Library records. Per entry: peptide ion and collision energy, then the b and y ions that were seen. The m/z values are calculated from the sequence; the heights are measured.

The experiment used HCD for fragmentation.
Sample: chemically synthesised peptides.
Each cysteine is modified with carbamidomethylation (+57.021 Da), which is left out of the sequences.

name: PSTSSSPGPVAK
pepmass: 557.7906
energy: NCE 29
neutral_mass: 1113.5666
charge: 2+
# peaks
147.1128 (rel. int. 16) y1
185.0921 (rel. int. 73) b2
218.1499 (rel. int. 25) y2
286.1397 (rel. int. 14) b3
373.1718 (rel. int. 13) b4
414.2711 (rel. int. 6) y4
465.7482 (rel. int. 5) y10^2
547.2358 (rel. int. 15) b6
568.3453 (rel. int. 79) y6
655.3774 (rel. int. 37) y7
701.3101 (rel. int. 6) b8
742.4094 (rel. int. 51) y8
829.4414 (rel. int. 75) y9
897.4312 (rel. int. 11) b10
930.4891 (rel. int. 100) y10
968.4683 (rel. int. 7) b11
1017.5211 (rel. int. 88) y11

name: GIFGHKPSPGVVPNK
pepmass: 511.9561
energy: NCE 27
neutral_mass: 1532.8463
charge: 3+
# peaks
131.0815 (rel. int. 1) y2^2
147.1128 (rel. int. 11) y1
171.1128 (rel. int. 20) b2
318.1812 (rel. int. 5) b3
355.7134 (rel. int. 39) y7^2
358.2085 (rel. int. 30) y3
369.2083 (rel. int. 2) b7^2
375.2027 (rel. int. 3) b4
412.7243 (rel. int. 6) b8^2
447.7558 (rel. int. 5) y9^2
457.2769 (rel. int. 7) y4
461.2507 (rel. int. 4) b9^2
489.7614 (rel. int. 3) b10^2
539.2957 (rel. int. 8) b11^2
556.3453 (rel. int. 2) y5
580.3328 (rel. int. 13) y11^2
588.8298 (rel. int. 17) b12^2
608.8435 (rel. int. 40) y12^2
613.3668 (rel. int. 11) y6
637.3562 (rel. int. 3) b13^2
640.3566 (rel. int. 6) b6
682.3777 (rel. int. 100) y13^2
694.3777 (rel. int. 3) b14^2
710.4196 (rel. int. 13) y7
797.4516 (rel. int. 2) y8
824.4413 (rel. int. 8) b8
894.5043 (rel. int. 17) y9
1022.5993 (rel. int. 4) y10
1077.5840 (rel. int. 2) b11
1176.6523 (rel. int. 3) b12

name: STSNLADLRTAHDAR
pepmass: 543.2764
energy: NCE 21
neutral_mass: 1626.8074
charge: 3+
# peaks
175.1190 (rel. int. 1) y1
189.0870 (rel. int. 21) b2
246.1561 (rel. int. 11) y2
276.1190 (rel. int. 1) b3
390.1619 (rel. int. 2) b4
413.7176 (rel. int. 1) y7^2
470.2596 (rel. int. 18) y8^2
479.7513 (rel. int. 1) b9^2
498.2419 (rel. int. 2) y4
503.2460 (rel. int. 6) b5
527.7731 (rel. int. 8) y9^2
563.2916 (rel. int. 37) y10^2
565.7936 (rel. int. 1) b11^2
574.2831 (rel. int. 1) b6
619.8336 (rel. int. 14) y11^2
634.3231 (rel. int. 1) b12^2
670.3267 (rel. int. 1) y6
676.8551 (rel. int. 18) y12^2
689.3101 (rel. int. 2) b7
691.8366 (rel. int. 10) b13^2
720.3711 (rel. int. 100) y13^2
770.8950 (rel. int. 2) y14^2

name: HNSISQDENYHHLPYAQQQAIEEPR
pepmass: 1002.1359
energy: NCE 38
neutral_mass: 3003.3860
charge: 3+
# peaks
175.1190 (rel. int. 17) y1
252.1091 (rel. int. 71) b2
272.1717 (rel. int. 100) y2
339.1411 (rel. int. 20) b3
401.2143 (rel. int. 12) y3
452.2252 (rel. int. 11) b4
530.2569 (rel. int. 8) y4
539.2573 (rel. int. 4) b5
594.7495 (rel. int. 2) b10^2
643.3409 (rel. int. 8) y5
663.2789 (rel. int. 7) b11^2
667.3158 (rel. int. 6) b6
714.3781 (rel. int. 11) y6
731.8083 (rel. int. 6) b12^2
782.3428 (rel. int. 12) b7
842.4366 (rel. int. 9) y7
911.3854 (rel. int. 6) b8
970.4952 (rel. int. 10) y8
1025.4282 (rel. int. 13) b9
1098.5538 (rel. int. 9) y9
1169.5909 (rel. int. 10) y10
1188.4916 (rel. int. 19) b10
1325.5505 (rel. int. 20) b11
1332.6543 (rel. int. 8) y11
1333.6333 (rel. int. 7) y22^2
1429.7070 (rel. int. 100) y12
1542.7911 (rel. int. 21) y13
1679.8500 (rel. int. 7) y14

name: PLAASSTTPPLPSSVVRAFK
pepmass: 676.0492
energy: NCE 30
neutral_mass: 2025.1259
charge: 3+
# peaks
147.1128 (rel. int. 23) y1
211.1441 (rel. int. 24) b2
261.1634 (rel. int. 5) y4^2
282.1812 (rel. int. 15) b3
294.1812 (rel. int. 5) y2
353.2183 (rel. int. 11) b4
440.2504 (rel. int. 6) b5
495.7902 (rel. int. 97) y9^2
600.8586 (rel. int. 4) y11^2
620.3879 (rel. int. 6) y5
628.3301 (rel. int. 7) b7
649.3850 (rel. int. 91) y12^2
699.9088 (rel. int. 10) y13^2
729.3777 (rel. int. 39) b8
750.4327 (rel. int. 5) y14^2
793.9487 (rel. int. 8) y15^2
806.4883 (rel. int. 14) y7
837.4647 (rel. int. 15) y16^2
872.9832 (rel. int. 11) y17^2
893.5203 (rel. int. 19) y8
908.5018 (rel. int. 23) y18^2
990.5731 (rel. int. 100) y9
1036.5674 (rel. int. 9) b11
1103.6571 (rel. int. 7) y10
1200.7100 (rel. int. 7) y11
1297.7627 (rel. int. 8) y12

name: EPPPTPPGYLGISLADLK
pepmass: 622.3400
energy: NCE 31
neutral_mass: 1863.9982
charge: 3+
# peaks
147.1128 (rel. int. 10) y1
227.1026 (rel. int. 3) b2
260.1969 (rel. int. 23) y2
280.1761 (rel. int. 2) y5^2
323.6921 (rel. int. 2) y6^2
375.2238 (rel. int. 10) y3
380.2342 (rel. int. 2) y7^2
446.2609 (rel. int. 18) y4
559.3450 (rel. int. 20) y5
646.3770 (rel. int. 93) y6
672.3821 (rel. int. 3) y13^2
759.4611 (rel. int. 22) y7
816.4825 (rel. int. 100) y8
929.5666 (rel. int. 14) y9
936.4462 (rel. int. 3) b9
1149.6514 (rel. int. 2) y11
1246.7042 (rel. int. 4) y12